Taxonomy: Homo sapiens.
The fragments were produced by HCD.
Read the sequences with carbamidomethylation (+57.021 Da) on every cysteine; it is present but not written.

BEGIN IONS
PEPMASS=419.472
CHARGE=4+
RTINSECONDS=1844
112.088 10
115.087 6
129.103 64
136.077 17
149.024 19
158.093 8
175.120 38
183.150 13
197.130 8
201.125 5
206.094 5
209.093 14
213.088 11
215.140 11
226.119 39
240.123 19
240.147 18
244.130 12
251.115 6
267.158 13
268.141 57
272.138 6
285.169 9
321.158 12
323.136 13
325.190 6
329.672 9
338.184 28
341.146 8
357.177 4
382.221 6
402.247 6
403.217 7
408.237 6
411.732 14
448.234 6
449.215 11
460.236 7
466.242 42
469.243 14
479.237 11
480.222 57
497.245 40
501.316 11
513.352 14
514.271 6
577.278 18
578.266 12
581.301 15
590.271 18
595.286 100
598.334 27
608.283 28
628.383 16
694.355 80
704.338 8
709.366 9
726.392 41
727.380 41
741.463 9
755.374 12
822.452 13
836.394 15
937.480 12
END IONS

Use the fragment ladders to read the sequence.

The precursor sits at m/z 419.472 with charge 4+, so the neutral mass is 1673.859 Da.

Series: y; read from: C-terminus; start: water plus a proton (19.018):
y1 175.120: +156.102 = R
y2 338.184: +163.064 = Y
y3 466.242: +128.058 = Q
y4 595.286: +129.044 = E
y5 694.355: +99.069 = V
y6 822.452: +128.097 = K
y7 937.480: +115.028 = D
Subtracting the last y ion from MH+: 737.39 = a gap of unknown composition

In the b series, reading runs from the N-terminus and begins at a proton (1.007):
b2 285.169: +284.162 = a gap, perhaps Q + R
b3 382.221: +97.052 = P
b4 497.245: +115.024 = D

Across the two ladders, b 497.245 to the complement of y 937.480: 241.15 = a gap, perhaps L/I + Q

That gives {284.162}PD{241.15}DKVEQYR; these steps do not settle the rest.

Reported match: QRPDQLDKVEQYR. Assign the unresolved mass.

QR accounts for the 284.162 gap (calc. 284.160).
QL accounts for the 241.15 gap (calc. 241.143).
Its calculated mass is 1673.849 Da, and the precursor gives 1673.859.

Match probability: 99%
Fragment matches: 595.286 y4; 694.355 y5; 480.222 b4-17; 268.141 b2-17; 466.242 y3; 497.245 b4; 175.120 y1; 608.283 b5-17; 338.184 y2; 240.123 b4-18(2+); 577.278 y4-18; 136.077 immonium Y; 581.301 y9-17(2+); 836.394 b7-17; 411.732 y6(2+); 469.243 y7(2+); 267.158 b2-18; 822.452 y6; 321.158 y2-17; 937.480 y7; 578.266 y4-17; 244.130 int DK; 213.088 int PD; 479.237 b4-18; 449.215 y3-17; 112.088 immonium R-17; 285.169 b2; 158.093 y1-17; 341.146 int PDQ; 460.236 y7-18(2+); 403.217 y6-17(2+); 448.234 y3-18; 382.221 b3; 357.177 int DQL